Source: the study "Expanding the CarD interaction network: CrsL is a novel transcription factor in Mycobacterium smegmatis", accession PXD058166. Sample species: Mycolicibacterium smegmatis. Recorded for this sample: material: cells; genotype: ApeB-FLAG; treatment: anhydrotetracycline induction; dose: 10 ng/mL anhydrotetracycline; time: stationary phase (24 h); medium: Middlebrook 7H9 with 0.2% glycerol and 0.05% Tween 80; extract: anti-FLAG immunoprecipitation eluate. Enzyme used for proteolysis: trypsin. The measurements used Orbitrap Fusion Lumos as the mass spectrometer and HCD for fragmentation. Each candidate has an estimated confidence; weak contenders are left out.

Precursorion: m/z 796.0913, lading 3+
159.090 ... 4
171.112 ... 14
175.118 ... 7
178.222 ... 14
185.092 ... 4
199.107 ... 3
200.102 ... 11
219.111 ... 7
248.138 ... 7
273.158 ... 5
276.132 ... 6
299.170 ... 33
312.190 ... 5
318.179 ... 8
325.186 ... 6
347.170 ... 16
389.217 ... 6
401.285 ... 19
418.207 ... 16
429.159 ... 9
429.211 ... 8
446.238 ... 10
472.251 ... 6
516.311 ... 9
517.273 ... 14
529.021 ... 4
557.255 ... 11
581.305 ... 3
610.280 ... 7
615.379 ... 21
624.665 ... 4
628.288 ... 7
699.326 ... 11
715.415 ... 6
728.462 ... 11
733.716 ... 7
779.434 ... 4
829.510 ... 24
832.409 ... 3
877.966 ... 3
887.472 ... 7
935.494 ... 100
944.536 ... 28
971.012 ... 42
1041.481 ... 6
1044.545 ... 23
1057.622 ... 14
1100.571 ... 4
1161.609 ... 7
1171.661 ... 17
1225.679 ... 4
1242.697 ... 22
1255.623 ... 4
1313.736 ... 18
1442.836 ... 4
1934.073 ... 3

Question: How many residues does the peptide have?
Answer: It contains 22 residues.

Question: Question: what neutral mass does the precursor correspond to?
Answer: 2385.252 Da. Working: subtract the proton mass 1.00728 from the m/z, then multiply by 3.

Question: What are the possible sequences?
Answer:
* VAQFAPSEDKAANLDTIVDLLR | very high

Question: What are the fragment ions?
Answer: 175.118 = y1; 401.285 = y3; 516.311 = y4; 615.379 = y5; 728.462 = y6; 829.510 = y7; 944.536 = y8; 1057.622 = y9; 1171.661 = y10; 1242.697 = y11; 1313.736 = y12; 935.494 = y17^2; 971.012 = y18^2; 1044.545 = y19^2; 171.112 = b2; 299.170 = b3; 446.238 = b4; 517.273 = b5; 1225.679 = y11-NH3; 877.966 = y16-H2O^2; 429.211 = b4-NH3; 185.092 = int. PS; 200.102 = int. AQ; 219.111 = int. FA; 248.138 = int. QF-CO; 276.132 = int. QF; 347.170 = int. AQF; 418.207 = int. AQFA; 429.159 = int. PSED; 557.255 = int. PSEDK; 628.288 = int. PSEDKA

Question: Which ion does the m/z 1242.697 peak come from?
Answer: The peak at m/z 1242.697 is y11: the last 11 residues (ANLDTIVDLLR), charge 1+.

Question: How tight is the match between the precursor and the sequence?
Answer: Error in ppm: -0.8 (calculated m/z 796.0919).

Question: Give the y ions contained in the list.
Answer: y1, y3, y4, y5, y6, y7, y8, y9, y10, y11, y12, y17, y18 and y19.

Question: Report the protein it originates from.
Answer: Nitrilase/cyanide hydratase and apolipoprotein N-acyltransferase (MSMEG_3347, A0QXL6), residues 7 to 28.